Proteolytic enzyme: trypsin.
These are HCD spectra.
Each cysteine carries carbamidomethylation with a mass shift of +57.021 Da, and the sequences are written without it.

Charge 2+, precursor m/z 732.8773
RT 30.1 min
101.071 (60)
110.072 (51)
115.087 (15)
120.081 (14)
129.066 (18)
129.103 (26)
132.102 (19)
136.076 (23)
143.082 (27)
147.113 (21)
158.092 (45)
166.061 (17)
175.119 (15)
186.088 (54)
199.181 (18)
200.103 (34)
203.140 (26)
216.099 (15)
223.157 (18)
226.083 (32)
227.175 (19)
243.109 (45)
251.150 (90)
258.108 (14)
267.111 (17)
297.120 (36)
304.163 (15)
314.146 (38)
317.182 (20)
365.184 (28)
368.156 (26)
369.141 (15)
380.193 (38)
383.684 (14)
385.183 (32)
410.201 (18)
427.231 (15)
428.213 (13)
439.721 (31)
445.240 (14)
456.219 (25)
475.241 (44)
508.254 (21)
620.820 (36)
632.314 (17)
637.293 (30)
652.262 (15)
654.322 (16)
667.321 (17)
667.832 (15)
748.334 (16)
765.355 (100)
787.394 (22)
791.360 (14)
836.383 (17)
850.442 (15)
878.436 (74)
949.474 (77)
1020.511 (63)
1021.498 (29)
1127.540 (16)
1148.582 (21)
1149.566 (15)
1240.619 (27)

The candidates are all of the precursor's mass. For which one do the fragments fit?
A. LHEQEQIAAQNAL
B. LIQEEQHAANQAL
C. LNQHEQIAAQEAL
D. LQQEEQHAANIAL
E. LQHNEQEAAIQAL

A, sequence LHEQEQIAAQNAL.

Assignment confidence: confident, 99%
Explained peaks:
- imm(Q), 101.07
- imm(H), 110.07
- AA-CO internal, 115.09
- y1, 132.10
- AA internal, 143.08
- NA-CO internal, 158.09
- NA internal, 186.09
- AQ internal, 200.10
- y2, 203.14
- a2, 223.16
- QN internal, 243.11
- b2, 251.15
- EQ internal, 258.11
- HE internal, 267.11
- AQN internal, 314.15
- y3, 317.18
- b3, 380.19
- AAQN internal, 385.18
- y4-H2O, 427.23
- y4-NH3, 428.21
- b7 2+, 439.72
- y4, 445.24
- b8 2+, 475.24
- b4, 508.25
- b5, 637.29
- b6, 765.36
- a7, 850.44
- b7, 878.44
- b8, 949.47
- b9, 1020.51